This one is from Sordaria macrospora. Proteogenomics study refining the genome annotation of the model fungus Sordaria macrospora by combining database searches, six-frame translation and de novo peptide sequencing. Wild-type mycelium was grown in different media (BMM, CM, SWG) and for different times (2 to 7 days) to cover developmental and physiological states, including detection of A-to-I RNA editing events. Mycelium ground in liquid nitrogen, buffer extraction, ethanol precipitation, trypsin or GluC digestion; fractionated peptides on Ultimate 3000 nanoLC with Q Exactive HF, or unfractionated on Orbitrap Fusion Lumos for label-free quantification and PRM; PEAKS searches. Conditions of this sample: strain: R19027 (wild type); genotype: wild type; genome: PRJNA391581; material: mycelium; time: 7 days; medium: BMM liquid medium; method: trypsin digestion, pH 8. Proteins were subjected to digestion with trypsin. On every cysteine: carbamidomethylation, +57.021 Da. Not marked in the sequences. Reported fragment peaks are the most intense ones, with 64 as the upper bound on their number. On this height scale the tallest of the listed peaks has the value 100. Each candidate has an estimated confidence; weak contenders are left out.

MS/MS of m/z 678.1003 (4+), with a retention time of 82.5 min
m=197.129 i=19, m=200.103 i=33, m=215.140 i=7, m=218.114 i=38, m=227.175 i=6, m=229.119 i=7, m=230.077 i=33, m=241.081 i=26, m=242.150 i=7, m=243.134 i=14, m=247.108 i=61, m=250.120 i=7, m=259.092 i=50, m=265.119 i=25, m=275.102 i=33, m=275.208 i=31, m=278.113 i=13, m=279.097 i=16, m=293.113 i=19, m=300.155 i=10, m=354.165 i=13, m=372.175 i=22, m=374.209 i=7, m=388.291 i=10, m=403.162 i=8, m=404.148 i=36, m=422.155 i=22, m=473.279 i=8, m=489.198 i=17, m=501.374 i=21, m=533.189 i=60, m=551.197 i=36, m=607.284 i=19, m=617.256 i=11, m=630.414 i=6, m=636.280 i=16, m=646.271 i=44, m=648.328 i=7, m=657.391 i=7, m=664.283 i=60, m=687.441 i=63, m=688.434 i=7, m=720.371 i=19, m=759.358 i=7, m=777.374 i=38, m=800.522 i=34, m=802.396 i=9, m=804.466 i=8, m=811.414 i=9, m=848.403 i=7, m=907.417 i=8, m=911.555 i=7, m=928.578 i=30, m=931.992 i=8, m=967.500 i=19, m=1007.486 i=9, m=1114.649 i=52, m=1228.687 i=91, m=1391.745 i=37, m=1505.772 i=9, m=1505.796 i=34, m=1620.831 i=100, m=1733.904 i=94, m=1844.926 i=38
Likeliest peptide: EYEEILAQIDNYNGEQLGELIKK - 90%
PTMs: none
Formula: C120H189N29O42
Intensity explained: 77%
Bonds covered: 18 of 22
Species: Sordaria macrospora
Observed mass: 2708.372 Da
Residues whose order the peaks leave open: E1-Y2, L6-A7, G14-E15
Annotated peaks: AQ internal 200.10 | EI-CO internal 215.14 | IL internal 227.18 | ID internal 229.12 | DN internal 230.08 | EE-H2O internal 241.08 | QI internal 242.15 | EI internal 243.13 | NY-CO internal 250.12 | EE internal 259.09 | a2 265.12 | b2-H2O 275.10 | y2 275.21 | NY internal 278.11 | b2 293.11 | LGE internal 300.16 | EEI-H2O internal 354.17 | EEI internal 372.18 | y3 388.29 | b3-H2O 404.15 | b3 422.16 | y4 501.37 | b4-H2O 533.19 | b4 551.20 | y5 630.41 | b5-H2O 646.27 | b5 664.28 | y6 687.44 | b6-H2O 759.36 | y7 800.52 | y14-NH3++ 802.40 | b7 848.40 | y8-NH3 911.56 | y8 928.58 | y10 1114.65 | y11 1228.69 | y12 1391.75 | y13 1505.80 | y14 1620.83 | y15 1733.90 | y16-NH3 1844.93